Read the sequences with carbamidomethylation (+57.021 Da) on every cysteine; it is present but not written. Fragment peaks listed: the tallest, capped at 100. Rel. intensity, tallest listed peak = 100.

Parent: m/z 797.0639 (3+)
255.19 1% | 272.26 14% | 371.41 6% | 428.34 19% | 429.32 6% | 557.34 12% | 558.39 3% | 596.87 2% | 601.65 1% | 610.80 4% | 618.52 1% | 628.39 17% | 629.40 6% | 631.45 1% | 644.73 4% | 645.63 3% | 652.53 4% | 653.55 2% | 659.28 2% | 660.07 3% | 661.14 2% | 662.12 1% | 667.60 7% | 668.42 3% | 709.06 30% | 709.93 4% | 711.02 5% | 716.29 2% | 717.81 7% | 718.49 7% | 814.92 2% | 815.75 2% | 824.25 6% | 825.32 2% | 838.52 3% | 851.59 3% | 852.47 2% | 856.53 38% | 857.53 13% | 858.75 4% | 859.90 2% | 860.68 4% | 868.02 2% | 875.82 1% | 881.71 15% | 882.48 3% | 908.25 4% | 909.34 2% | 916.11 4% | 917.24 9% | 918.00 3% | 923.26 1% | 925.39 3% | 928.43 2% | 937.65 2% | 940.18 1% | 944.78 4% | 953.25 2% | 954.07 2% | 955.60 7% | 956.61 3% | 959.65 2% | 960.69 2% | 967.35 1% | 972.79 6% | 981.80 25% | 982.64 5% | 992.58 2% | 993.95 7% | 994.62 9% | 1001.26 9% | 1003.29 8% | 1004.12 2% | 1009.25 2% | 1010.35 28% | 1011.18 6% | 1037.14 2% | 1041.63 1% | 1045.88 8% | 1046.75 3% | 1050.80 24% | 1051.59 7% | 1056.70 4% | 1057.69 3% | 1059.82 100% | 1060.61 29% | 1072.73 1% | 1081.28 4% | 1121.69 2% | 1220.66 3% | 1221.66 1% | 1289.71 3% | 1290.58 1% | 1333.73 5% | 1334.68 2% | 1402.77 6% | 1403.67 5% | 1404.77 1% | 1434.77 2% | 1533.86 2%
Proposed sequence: VEGGDYDHSFIITVLDAEGVPR, very strong, 99%
Modifications: none
Calculated monoisotopic mass: 2388.1598 Da
Error: +4.2 ppm
Bonds covered: 10 of 21
Protein match: Signale peptide (B9G79_06280, A0A1Z3N714)
Marked peaks: y2 = 272.26, y3 = 371.41, y4 = 428.34, y4 iso1 = 429.32, y5 = 557.34, y5 iso1 = 558.39, b11++ = 610.80, y6 = 628.39, y6 iso1 = 629.40, b12++ = 667.60, b13-H2O++ = 709.06, b13++ = 717.81, y8-H2O = 838.52, y8 = 856.53, y8 iso1 = 857.53, b16++ = 881.71, b17++ = 917.24, y9-H2O = 937.65, y9 = 955.60, y9 iso1 = 956.61, b18++ = 981.80, b19-H2O++ = 1001.26, b19++ = 1010.35, b20-H2O++ = 1050.80, y10 = 1056.70, y10 iso1 = 1057.69, b20++ = 1059.82, y20++ = 1081.28, b11 = 1220.66, b11 iso1 = 1221.66, b12 = 1333.73, b12 iso1 = 1334.68

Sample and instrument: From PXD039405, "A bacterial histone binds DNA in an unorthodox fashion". Conditions of this sample: organism: Bdellovibrio bacteriovorus; material: cells; extract: sucrose gradient top fraction (soluble cytosolic proteins); method: LTQ Orbitrap Velos, CID, 120 min stepped gradient. Enzyme: trypsin. These are CID spectra. The fragment scans are low resolution (about ±0.5 m/z).